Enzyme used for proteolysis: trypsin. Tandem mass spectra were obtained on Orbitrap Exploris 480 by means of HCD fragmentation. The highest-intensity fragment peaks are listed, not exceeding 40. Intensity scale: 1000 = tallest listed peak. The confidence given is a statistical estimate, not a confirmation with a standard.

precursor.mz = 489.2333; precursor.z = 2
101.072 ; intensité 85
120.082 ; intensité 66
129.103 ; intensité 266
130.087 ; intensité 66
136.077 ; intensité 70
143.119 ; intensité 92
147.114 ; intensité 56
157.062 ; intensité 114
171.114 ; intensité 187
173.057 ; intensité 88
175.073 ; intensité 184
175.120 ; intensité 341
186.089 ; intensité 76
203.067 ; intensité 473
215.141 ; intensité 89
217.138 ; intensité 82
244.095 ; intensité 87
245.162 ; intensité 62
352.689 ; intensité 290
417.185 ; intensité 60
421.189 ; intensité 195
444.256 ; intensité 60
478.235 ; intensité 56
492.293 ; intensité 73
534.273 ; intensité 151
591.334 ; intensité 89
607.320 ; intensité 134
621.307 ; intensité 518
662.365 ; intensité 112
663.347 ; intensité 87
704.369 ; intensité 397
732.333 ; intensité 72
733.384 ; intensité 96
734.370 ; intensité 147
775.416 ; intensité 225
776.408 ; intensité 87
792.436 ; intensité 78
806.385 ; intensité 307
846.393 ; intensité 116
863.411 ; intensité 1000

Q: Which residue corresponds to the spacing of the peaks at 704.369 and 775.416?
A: Gap of 71.047 observed, consistent with residue mass 71.037 for alanine (A).

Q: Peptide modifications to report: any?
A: No, nothing to report.

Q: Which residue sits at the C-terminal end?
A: Lysine [K].

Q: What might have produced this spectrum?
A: SDAPDTMLK (fairly high, 90%)

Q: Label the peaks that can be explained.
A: {"147.11": "y1", "492.29": "y4", "607.32": "y5", "704.37": "y6", "352.69": "y6^2", "775.42": "y7", "203.07": "b2", "129.10": "y1-H2O", "130.09": "y1-NH3", "175.07": "a2"}

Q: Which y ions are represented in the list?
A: y1, y4, y5, y6 and y7.

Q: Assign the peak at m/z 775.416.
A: It is y7 at m/z 775.416: the last 7 residues (APDTMLK), charge 1+.

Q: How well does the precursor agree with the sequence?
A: Theoretical m/z 489.2341; mass error -1.5 ppm.